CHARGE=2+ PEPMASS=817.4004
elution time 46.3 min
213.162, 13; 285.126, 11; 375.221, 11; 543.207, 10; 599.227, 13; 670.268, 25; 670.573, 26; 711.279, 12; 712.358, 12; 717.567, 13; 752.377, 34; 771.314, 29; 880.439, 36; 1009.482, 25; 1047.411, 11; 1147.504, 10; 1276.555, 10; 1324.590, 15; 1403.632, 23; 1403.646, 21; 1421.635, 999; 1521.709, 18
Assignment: LVPGEEEQTFEVEK
Match probability: 0.90
Other possibilities: nothing close
Formula: C72H112N16O27
Calculated mass: 1632.7883 Da
Matched intensity: 86%
Bonds covered: 6 of 13
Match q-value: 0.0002
Protein's organism: Bos taurus
Measured neutral mass: 1632.786 Da
Stretches of unproven order: L1-V2, G4-E6, T9-E11, V12-K14
Annotated peaks:
| m/z | ion |
|---|---|
| 1421.635 | y(12) |
| 880.439 | y(7) |
| 752.377 | y(6) |
| 670.268 | internal PGEEEQ |
| 1009.482 | y(8) |
| 1403.632 | y(12)-H2O |
| 1324.590 | y(11) |
| 213.162 | b(2) |
| 375.221 | y(3) |

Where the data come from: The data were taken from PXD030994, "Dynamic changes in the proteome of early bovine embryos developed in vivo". Sample origin: Bos taurus. Proteins were digested with trypsin. Instrument used: timsTOF Pro.